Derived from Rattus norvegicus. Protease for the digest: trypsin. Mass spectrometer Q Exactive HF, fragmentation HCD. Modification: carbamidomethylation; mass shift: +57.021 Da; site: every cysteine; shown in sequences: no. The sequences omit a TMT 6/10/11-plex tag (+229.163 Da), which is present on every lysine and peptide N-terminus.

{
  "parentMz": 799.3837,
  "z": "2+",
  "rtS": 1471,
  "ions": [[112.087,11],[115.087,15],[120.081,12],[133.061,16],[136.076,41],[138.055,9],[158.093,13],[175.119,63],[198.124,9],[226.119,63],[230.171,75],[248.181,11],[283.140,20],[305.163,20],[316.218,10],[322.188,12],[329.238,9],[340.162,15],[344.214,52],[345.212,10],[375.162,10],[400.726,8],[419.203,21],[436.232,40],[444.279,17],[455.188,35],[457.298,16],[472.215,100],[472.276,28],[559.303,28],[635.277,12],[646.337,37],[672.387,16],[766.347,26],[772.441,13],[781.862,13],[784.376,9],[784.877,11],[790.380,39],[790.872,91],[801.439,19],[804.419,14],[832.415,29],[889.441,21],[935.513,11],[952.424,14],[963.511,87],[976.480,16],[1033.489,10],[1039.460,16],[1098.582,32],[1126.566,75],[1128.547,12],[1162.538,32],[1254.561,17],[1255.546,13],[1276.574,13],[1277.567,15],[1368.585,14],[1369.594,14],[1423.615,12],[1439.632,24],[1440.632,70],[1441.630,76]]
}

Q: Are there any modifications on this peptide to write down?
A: No modification to report.

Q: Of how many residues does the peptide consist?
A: Peptide length = 12 residues.

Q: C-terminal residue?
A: Arginine (R).

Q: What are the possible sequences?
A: NQSSWGSGENFR 99%

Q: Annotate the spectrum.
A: 112.09: R-NH3 immonium; 120.08: F immonium; 158.09: y1-NH3; 175.12: y1; 230.17: cleaved tag; 305.16: y2-NH3; 316.22: a1; 322.19: y2; 344.21: b1; 375.16: y7-NH3++; 419.20: y3-NH3; 436.23: y3; 444.28: a2; 472.28: b2; 559.30: b3; 646.34: b4; 766.35: y7; 790.38: prec-H2O++; 790.87: prec-NH3++; 804.42: a5; 832.42: b5; 889.44: b6; 952.42: y8; 976.48: b7; 1033.49: b8; 1039.46: y9; 1162.54: b9; 1254.56: y11; 1276.57: b10; 1277.57: b10 isotope